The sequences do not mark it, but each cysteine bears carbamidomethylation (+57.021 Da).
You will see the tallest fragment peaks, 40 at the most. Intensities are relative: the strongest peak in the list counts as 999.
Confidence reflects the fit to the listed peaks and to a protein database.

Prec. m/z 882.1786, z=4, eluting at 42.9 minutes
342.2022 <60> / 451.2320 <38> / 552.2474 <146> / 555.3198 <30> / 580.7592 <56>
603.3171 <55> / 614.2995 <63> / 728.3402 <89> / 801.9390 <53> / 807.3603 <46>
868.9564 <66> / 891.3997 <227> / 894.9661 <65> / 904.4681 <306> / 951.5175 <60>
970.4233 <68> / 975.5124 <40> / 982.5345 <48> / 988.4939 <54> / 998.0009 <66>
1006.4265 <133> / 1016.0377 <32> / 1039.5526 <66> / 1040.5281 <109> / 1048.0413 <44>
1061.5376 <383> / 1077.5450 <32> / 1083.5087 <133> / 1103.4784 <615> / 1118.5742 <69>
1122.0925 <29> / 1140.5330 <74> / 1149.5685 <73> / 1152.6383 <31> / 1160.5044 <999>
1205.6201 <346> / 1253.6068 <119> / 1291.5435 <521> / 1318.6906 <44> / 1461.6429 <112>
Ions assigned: 451.23 [y3+], 614.30 [y4+], 728.34 [y5+], 891.40 [y6+], 1006.43 [y7+], 1103.48 [y8+], 552.25 [y8++], 1160.50 [y9+], 580.76 [y9++], 1291.54 [y10+], 1461.64 [y12+], 807.36 [b7+], 970.42 [b8+], 1083.51 [b9+], 1140.53 [b10+], 1253.61 [b11+], 868.96 [b15++], 904.47 [b16++], 603.32 [b16+++], 1061.54 [b19++], 988.49 [b17-H2O++]
First choice: IYDKDGDYIGIKNLQAWAGLMGPDYNYFER
Match confidence: 99%
Modified residues: none
Molecular formula: C162H233N39O48S
Calculated monoisotopic mass: 3524.6711 Da
Precursor error: +4.0 ppm
Intensity explained: 77%
Bond coverage: 17 of 29
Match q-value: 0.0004
Observed mass: 3524.685 Da
Order not fixed by the main ion series: I1-D7, K12-Q15, W17-A18, F28-R30

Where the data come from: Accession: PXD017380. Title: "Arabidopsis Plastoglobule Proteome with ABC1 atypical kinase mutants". This sample is of Arabidopsis thaliana origin. The study asks how loss of ABC1 atypical kinases changes the protein composition of chloroplast plastoglobules and thylakoids in Arabidopsis. Wild type and null mutants abc1k1, abc1k3 and abc1k6 were grown on soil, and plastoglobule and thylakoid proteins were separated on two gels (biological replicates). Each lane was cut into gel slices and analysed by label-free LC-MS/MS. The sample: strain: Col-0; time: 2.5 weeks growth; medium: soil, 16 hour photoperiod. Protein digestion was performed with trypsin. Instrument of acquisition: Q Exactive.